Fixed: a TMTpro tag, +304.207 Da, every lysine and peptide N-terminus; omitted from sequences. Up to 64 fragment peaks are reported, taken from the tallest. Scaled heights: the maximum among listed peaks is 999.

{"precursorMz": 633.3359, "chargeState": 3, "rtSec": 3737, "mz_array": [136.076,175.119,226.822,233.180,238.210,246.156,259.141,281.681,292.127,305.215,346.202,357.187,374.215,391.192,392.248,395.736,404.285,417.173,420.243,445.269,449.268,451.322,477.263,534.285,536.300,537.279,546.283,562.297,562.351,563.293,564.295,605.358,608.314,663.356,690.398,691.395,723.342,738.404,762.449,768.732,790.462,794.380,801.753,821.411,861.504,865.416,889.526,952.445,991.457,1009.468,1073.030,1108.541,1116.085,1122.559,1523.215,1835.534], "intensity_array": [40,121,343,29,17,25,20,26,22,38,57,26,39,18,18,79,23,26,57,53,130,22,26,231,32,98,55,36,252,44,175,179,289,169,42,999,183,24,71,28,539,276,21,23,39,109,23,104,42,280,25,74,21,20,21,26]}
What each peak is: 175.119 is y1, 246.156 is y2, 374.215 is y3, 537.279 is y4, 608.314 is y5, 723.342 is y6, 794.380 is y7, 865.416 is y8, 952.445 is y9, 1009.468 is y10, 1108.541 is y11, 392.248 is b1, 449.268 is b2, 562.351 is b3, 691.395 is b4, 790.462 is b5, 889.526 is b6, 357.187 is y3-NH3, 991.457 is y10-H2O, 292.127 is int(YQ), 136.076 is Imm-Y, 305.215 is whole tag
Call: SGLEVVGSAADAYQAR
P(correct): 99%
Alternative assignments: none in contention
Calculated monoisotopic mass: 1896.9866 Da
Intensity explained: 64%
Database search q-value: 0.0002
Source protein: Probable chemoreceptor glutamine deamidase CheD (cheB, Q6MQ99)
Location: 194-209
Protein's organism: Bdellovibrio bacteriovorus

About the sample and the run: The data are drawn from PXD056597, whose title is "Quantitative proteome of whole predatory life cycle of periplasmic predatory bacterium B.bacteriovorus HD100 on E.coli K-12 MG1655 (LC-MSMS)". The sample under study is from Bdellovibrio bacteriovorus HD100. Conditions of this sample: strain: HD100 and K-12 MG1655; material: cell pellet; genotype: wild type; medium: Ca/HEPES buffer. Proteolytic enzyme: trypsin. Which instrument? Orbitrap Fusion Lumos.